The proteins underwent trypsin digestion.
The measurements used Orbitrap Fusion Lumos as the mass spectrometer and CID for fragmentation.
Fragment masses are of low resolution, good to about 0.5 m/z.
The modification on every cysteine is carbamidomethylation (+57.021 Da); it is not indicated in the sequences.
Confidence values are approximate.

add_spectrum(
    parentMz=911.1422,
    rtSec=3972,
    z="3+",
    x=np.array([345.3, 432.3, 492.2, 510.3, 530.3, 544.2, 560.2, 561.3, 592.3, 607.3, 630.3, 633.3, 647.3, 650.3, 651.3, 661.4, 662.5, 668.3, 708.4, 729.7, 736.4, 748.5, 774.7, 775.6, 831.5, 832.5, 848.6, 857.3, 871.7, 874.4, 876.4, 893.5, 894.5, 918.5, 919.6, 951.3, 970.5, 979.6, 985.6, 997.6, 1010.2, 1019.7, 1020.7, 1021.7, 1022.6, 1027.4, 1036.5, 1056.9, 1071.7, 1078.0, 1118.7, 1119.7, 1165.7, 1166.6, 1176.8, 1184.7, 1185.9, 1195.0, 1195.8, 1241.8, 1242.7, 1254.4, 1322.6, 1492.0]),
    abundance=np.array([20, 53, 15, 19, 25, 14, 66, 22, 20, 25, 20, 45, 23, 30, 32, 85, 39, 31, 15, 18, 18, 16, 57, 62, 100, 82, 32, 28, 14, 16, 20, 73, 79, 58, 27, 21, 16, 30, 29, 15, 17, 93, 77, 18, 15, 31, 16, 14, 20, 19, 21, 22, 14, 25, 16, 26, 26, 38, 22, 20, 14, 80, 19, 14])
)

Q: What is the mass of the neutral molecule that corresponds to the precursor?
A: (m/z − 1.00728) × 3 = 2730.405 Da.

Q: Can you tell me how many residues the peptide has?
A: Length: 27 residues.

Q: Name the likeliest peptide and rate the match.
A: LAEHGVETFSIGPAGFVTSGLTQSGLR 99%

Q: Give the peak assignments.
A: 345.3 y3 | 432.3 y4 | 510.3 y10++ | 560.2 y5 or y11++ | 607.3 b6 | 633.3 y12++ | 661.4 y6 | 662.5 y6 isotope | 708.4 a7 | 736.4 b7 | 774.7 y16++ | 831.5 y8 | 857.3 b17++ | 874.4 y18++ | 918.5 y9 | 919.6 y9 isotope | 951.3 b19++ | 970.5 b20-H2O++ | 979.6 b20++ | 1019.7 y10 | 1020.7 y10 isotope | 1036.5 b21++ | 1071.7 b10 | 1118.7 y11 | 1166.6 b11-H2O | 1184.7 b11 | 1241.8 b12 | 1242.7 b12 isotope | 1322.6 y13